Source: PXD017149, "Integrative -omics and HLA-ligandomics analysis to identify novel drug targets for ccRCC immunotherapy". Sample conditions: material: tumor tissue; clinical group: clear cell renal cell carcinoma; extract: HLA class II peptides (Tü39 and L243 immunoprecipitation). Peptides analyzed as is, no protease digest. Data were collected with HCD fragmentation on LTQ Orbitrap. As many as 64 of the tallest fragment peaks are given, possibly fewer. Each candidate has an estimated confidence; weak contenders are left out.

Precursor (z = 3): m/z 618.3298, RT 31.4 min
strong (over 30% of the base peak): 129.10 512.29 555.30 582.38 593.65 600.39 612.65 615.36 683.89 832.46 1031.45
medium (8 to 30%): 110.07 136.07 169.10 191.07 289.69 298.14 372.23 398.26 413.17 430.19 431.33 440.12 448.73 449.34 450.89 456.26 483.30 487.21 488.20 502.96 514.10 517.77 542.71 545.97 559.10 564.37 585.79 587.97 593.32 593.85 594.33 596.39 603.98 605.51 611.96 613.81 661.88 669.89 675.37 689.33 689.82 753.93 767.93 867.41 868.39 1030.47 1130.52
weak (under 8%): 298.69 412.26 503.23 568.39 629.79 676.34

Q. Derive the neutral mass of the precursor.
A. The expression (m/z − 1.00728) × 3 evaluates to 1851.968 Da.

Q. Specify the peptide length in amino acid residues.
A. Residues: 16.

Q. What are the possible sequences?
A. RTPKIQVYSRHPAENG
Posterior probability: 0.99
Alternative assignments: none

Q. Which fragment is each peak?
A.
683.89	b11++
612.65	parent-NH3+++
615.36	b10++
832.46	b14++
767.93	b13++
110.07	imm H
298.14	int(PAE)
483.30	b4+
1030.47	y9+
289.69	b5-H2O++
487.21	y5+
596.39	b5+
136.07	imm Y
867.41	y8+
675.37	b11-NH3++
412.26	b7++
568.39	a5+
298.69	b5++

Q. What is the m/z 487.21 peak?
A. The ion observed at m/z 487.21 is y5+. It represents the last 5 residues (PAENG), charge 1+.

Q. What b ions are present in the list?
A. b4, b5, b7, b10, b11, b13 and b14.

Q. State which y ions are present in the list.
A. y5, y8 and y9.

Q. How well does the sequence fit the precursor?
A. From the calculated m/z, 618.3307, an error of -1.5 ppm follows.